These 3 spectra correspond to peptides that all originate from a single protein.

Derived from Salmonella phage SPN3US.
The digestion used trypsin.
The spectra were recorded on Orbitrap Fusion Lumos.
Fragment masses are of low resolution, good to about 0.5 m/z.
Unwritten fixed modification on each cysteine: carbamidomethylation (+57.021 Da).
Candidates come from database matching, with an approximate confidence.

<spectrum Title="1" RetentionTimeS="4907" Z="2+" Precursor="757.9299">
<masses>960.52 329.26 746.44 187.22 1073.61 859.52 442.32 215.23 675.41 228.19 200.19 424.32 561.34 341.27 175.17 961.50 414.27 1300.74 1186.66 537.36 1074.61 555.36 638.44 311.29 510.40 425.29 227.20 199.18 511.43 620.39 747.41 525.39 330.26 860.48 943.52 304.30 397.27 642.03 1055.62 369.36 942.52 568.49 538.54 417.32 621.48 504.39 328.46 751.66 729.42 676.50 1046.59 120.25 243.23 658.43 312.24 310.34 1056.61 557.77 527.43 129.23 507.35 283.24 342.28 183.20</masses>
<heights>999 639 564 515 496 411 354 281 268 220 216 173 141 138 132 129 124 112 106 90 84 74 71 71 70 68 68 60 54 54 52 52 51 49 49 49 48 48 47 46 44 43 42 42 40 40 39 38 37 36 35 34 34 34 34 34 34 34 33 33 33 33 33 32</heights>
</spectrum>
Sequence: TINLLTLANGSIER, 99%
Annotation: 175.17 -> y1, 304.30 -> y2, 417.32 -> y3, 504.39 -> y4, 561.34 -> y5, 675.41 -> y6, 746.44 -> y7, 859.52 -> y8, 960.52 -> y9, 1073.61 -> y10, 1186.66 -> y11, 1300.74 -> y12, 215.23 -> b2, 329.26 -> b3, 442.32 -> b4, 555.36 -> b5, 658.43 -> y6-NH3, 729.42 -> y7-NH3, 942.52 -> y9-H2O, 943.52 -> y9-NH3, 1055.62 -> y10-H2O, 311.29 -> b3-H2O, 424.32 -> b4-H2O, 537.36 -> b5-H2O, 638.44 -> b6-H2O, 751.66 -> b7-H2O, 187.22 -> a2, 414.27 -> a4, 527.43 -> a5, 538.54 -> b5-H2O 13C, 676.50 -> y6 13C, 747.41 -> y7 13C, 860.48 -> y8 13C, 961.50 -> y9 13C, 1074.61 -> y10 13C

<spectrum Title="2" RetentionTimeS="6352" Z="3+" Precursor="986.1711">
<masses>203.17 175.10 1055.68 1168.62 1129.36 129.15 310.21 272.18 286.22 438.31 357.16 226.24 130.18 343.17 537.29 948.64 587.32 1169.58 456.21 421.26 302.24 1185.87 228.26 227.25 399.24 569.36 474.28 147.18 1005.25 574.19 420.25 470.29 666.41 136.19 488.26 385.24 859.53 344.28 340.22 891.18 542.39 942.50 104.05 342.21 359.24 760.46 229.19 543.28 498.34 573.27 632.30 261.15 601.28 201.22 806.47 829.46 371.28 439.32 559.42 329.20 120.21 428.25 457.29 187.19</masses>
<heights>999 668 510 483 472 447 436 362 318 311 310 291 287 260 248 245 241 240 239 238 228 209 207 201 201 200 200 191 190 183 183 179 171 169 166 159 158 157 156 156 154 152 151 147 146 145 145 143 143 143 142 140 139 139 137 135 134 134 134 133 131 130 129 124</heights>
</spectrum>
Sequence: MAVGDLLFTLDNVDGVKPELYEVQYK, 99%
Annotation: 147.18 -> y1, 310.21 -> y2, 438.31 -> y3, 537.29 -> y4, 666.41 -> y5, 829.46 -> y6, 942.50 -> y7, 1168.62 -> y9, 891.18 -> y15++, 1005.25 -> y17++, 1055.68 -> y18++, 1129.36 -> y19++, 1185.87 -> y20++, 203.17 -> b2, 302.24 -> b3, 359.24 -> b4, 474.28 -> b5, 587.32 -> b6, 129.15 -> y1-H2O, 420.25 -> y3-H2O, 421.26 -> y3-NH3, 456.21 -> b5-H2O, 569.36 -> b6-H2O, 175.10 -> a2, 948.64 -> y16++ or b9, 104.05 -> imm M, 120.21 -> imm F, 136.19 -> imm Y, 1169.58 -> y9 13C

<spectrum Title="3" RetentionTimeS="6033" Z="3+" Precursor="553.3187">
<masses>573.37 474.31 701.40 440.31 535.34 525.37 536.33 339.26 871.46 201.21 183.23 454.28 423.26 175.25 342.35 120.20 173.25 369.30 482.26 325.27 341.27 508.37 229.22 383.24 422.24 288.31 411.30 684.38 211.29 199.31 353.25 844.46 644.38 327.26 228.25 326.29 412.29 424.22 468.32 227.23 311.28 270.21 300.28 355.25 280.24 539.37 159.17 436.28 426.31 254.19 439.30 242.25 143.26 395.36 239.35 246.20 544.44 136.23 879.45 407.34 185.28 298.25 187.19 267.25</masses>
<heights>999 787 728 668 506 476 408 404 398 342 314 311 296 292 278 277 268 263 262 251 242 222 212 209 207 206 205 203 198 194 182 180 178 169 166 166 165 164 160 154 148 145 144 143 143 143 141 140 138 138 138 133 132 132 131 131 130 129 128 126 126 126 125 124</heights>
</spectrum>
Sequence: LSPIQFTGLQVWLR, 99%
Annotation: 175.25 -> y1, 288.31 -> y2, 474.31 -> y3, 573.37 -> y4, 701.40 -> y5, 871.46 -> y7, 436.28 -> y7++, 201.21 -> b2, 298.25 -> b3, 411.30 -> b4, 539.37 -> b5, 844.46 -> b8, 684.38 -> y5-NH3, 183.23 -> b2-H2O, 280.24 -> b3-H2O, 173.25 -> a2, 383.24 -> a4, 270.21 -> a3 or y2-H2O, 120.20 -> imm F, 159.17 -> imm W

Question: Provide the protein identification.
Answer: Uncharacterized protein (SPN3US_0055, G5DEE8).

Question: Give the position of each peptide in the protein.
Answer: TINLLTLANGSIER (3-16), LSPIQFTGLQVWLR (34-47), MAVGDLLFTLDNVDGVKPELYEVQYK (58-83).

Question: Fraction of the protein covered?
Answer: The peptides cover 54 of the 251 residues, i.e. 22%.